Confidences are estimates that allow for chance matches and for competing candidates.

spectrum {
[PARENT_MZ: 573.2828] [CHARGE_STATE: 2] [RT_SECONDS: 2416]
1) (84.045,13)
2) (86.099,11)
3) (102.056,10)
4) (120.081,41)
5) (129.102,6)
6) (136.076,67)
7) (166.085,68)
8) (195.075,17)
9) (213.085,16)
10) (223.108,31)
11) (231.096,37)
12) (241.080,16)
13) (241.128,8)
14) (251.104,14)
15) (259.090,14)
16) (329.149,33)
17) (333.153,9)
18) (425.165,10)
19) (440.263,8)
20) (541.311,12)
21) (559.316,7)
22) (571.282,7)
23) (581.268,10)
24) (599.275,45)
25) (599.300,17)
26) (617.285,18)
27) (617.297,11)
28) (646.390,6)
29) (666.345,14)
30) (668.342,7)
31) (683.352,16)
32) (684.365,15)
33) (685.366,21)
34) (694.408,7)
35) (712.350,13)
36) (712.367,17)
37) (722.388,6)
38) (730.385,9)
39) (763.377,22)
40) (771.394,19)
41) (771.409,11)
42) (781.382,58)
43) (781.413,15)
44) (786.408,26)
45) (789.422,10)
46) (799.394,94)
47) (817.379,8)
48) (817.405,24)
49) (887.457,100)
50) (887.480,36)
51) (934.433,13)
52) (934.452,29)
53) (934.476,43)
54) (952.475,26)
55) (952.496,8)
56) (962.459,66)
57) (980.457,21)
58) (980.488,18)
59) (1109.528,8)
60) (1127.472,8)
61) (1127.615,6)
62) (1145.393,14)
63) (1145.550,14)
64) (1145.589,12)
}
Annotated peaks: y1 +F = 166.09, y2 +Y = 329.15, y5 +RIS = 685.37, y6 +T = 786.41, y7 +T = 887.46, b2 +EE = 259.09, b5 +TTR = 617.29, b6 +I = 730.39, b7 +S = 817.41, b8 +Y = 980.46, y5-NH3 = 668.34, b2-H2O = 241.08, b5-H2O = 599.28, b6-H2O = 712.37, b7-H2O = 799.39, b8-H2O = 962.46, a1 = 102.06, a2 = 231.10, immonium E-H2O = 84.05, immonium L/I = 86.10, immonium F = 120.08, immonium Y = 136.08
Sequence: EETTRISYF, probability 0.99
Mods: none | Molecular formula: C51H76N12O18 | Explained intensity: 54% | Protein's organism: Homo sapiens

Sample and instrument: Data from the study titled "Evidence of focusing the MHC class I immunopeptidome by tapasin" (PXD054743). The sample comes from Homo sapiens. Experimental condition: strain: LCL 721.220; material: B-lymphoblast cell line; genotype: HLA-B*44:02 with tapasin; extract: MHC class I immunoaffinity purified peptides, acid eluted; fraction: 7. Digestion: none; peptides measured without protease treatment. The peptides were measured on TripleTOF 5600.